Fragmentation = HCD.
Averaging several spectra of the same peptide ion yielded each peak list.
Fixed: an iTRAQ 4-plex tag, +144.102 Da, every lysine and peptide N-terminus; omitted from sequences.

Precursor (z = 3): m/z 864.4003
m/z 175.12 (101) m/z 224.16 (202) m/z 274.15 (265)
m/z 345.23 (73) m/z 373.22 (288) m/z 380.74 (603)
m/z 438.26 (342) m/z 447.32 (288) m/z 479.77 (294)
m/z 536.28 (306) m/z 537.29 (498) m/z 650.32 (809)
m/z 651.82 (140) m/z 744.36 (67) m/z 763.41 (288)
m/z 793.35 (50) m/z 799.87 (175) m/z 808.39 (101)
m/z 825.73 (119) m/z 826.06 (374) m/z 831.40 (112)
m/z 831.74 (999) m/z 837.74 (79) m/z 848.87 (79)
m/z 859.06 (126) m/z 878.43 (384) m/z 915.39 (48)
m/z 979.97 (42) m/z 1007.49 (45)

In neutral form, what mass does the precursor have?
2590.179 Da. Working: subtract the proton mass 1.00728 from the m/z, then multiply by 3.

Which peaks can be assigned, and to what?
175.12 is y1, 447.32 is y2, 224.16 is y2^2, 345.23 is y4^2, 380.74 is y5^2, 438.26 is y6^2, 793.35 is y12^2, 274.15 is b1, 373.22 is b2, 536.28 is b3, 650.32 is b4, 763.41 is b5, 878.43 is b6, 479.77 is y7-H3PO4^2, 537.29 is y8-H3PO4^2, 651.82 is y10-H3PO4^2, 744.36 is y12-H3PO4^2, 808.39 is y13-H3PO4^2, 848.87 is y13-NH3^2, 831.74 is prec-H3PO4^3

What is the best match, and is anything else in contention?
  EVYNIDQGQNDDT[Phospho]DAIEKR	99%

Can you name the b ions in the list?
b1, b2, b3, b4, b5 and b6.

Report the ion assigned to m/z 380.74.
The peak at m/z 380.74 is assigned to y5^2, which represents the last 5 residues (AIEKR), charge 2+.

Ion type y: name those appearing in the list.
y1, y2, y4, y5, y6 and y12.